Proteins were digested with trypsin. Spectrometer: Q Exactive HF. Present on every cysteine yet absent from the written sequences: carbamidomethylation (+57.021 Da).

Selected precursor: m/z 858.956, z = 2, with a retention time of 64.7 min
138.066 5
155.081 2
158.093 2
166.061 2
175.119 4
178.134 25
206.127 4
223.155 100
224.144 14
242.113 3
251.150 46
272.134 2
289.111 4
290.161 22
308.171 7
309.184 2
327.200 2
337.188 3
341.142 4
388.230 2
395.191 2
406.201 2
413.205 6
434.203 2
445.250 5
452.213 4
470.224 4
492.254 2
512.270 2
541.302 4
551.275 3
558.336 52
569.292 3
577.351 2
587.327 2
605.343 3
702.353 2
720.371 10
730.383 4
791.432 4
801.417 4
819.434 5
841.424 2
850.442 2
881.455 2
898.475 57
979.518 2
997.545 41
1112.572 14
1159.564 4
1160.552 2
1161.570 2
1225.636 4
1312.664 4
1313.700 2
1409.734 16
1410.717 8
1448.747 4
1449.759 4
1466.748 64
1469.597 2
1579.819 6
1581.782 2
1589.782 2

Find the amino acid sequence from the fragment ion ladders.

The precursor, m/z 858.956 with charge state 2+, has neutral mass 1715.897 Da.

Here is the y series, read from the C-terminus and starting from water plus a proton (19.018):
y1 175.119: +156.101 = R
y? 388.230: +213.111 = a gap that could be G + R, or N + V
y? 445.250: +57.020 = G
y? 558.336: +113.086 = L/I
y? 730.383: +172.047 = a gap that could be D + G
y? 801.417: +71.034 = A
y? 898.475: +97.058 = P
y? 997.545: +99.070 = V
y? 1112.572: +115.027 = D
y? 1225.636: +113.064 = L/I
y? 1312.664: +87.028 = S
y? 1409.734: +97.070 = P
y? 1466.748: +57.014 = G
y? 1579.819: +113.071 = L/I
From the last y ion to the whole peptide (MH+): 137.09 = H

Stepping through the b ions from the N-terminus, beginning from a proton (1.007):
b2 251.150: +250.143 = a gap that could be H + L/I
b3 308.171: +57.021 = G
b5 492.254: +184.083 = a gap that could be P + S
b6 605.343: +113.089 = L/I
b7 720.371: +115.028 = D
b8 819.434: +99.063 = V
b? 1159.564: +340.130 = a gap of unknown composition

Combined: HLGPSLDVPA<gap 172.047>LG<gap 213.111>R. These steps give only the mass of each gap. Leu and Ile weigh the same, so both are written L.

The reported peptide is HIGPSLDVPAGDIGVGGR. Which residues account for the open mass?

172.047 = GD (calculated 172.048)
213.111 = VGG (calculated 213.111)
The whole peptide comes to 1715.895 Da, against 1715.897 measured.

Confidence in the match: high
Fragment ions:
y1+	175.12
y4+	388.23
y5+	445.25
y6+	558.34
y8+	730.38
y9+	801.42
y10+	898.48
y11+	997.55
y12+	1112.57
y13+	1225.64
y14+	1312.66
y15+	1409.73
y16+	1466.75
y17+	1579.82
b2+	251.15
b3+	308.17
b5+	492.25
b6+	605.34
b7+	720.37
b8+	819.43
b12+	1159.56
y1-NH3+	158.09
y3-NH3+	272.13
y6-NH3+	541.30
y10-NH3+	881.46
y11-H2O+	979.52
y16-H2O+	1448.75
b3-H2O+	290.16
b6-H2O+	587.33
b7-H2O+	702.35
b15-H2O+	1410.72
a2+	223.16
prec-NH3++	850.44
internal GP	155.08
internal GPS	242.11
internal IGVG	327.20
internal PSLD	413.21
internal PSLDV	512.27
y16-H2O+ isotope	1449.76